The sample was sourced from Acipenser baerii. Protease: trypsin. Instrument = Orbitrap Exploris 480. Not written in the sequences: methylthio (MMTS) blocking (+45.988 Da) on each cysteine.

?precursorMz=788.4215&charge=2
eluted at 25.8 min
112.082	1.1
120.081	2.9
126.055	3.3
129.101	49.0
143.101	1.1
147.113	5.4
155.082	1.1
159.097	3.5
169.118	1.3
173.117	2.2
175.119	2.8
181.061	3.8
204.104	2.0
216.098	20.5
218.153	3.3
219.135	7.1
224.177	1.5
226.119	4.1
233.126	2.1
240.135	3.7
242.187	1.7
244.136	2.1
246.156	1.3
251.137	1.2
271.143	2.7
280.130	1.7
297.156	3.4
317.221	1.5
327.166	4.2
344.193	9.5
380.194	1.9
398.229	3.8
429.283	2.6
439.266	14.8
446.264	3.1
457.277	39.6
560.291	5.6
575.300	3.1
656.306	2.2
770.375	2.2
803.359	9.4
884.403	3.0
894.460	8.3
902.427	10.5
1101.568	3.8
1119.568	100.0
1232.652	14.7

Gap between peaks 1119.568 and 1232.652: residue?
The gap is 113.084, which matches leucine or isoleucine (L/I), residue mass 113.084.

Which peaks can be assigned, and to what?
[(147.113, "y1"), (218.153, "y2"), (317.221, "y3"), (446.264, "y4"), (575.300, "y5"), (894.460, "y8"), (1119.568, "y10"), (560.291, "y10^2+"), (1232.652, "y11"), (216.098, "b2"), (344.193, "b3"), (457.277, "b4"), (129.101, "y1-H2O"), (1101.568, "y10-H2O"), (327.166, "b3-NH3"), (439.266, "b4-H2O"), (429.283, "a4"), (226.119, "PQ internal"), (242.187, "KL internal"), (297.156, "PQA internal"), (120.081, "imm(F)")]

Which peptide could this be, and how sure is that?
SQKLPQATFEEVAK, almost certain, 99%

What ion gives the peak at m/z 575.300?
That peak, m/z 575.300, is y5: the last 5 residues (EEVAK), charge 1+.

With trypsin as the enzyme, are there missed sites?
After K3; 1 in total.

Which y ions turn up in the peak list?
y1, y2, y3, y4, y5, y8, y10 and y11.

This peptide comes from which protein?
Serum albumin 2 (EOD39_11471, A0A662YVA5, Acipenser ruthenus), residues 282 to 295 (shared; other genes: 1).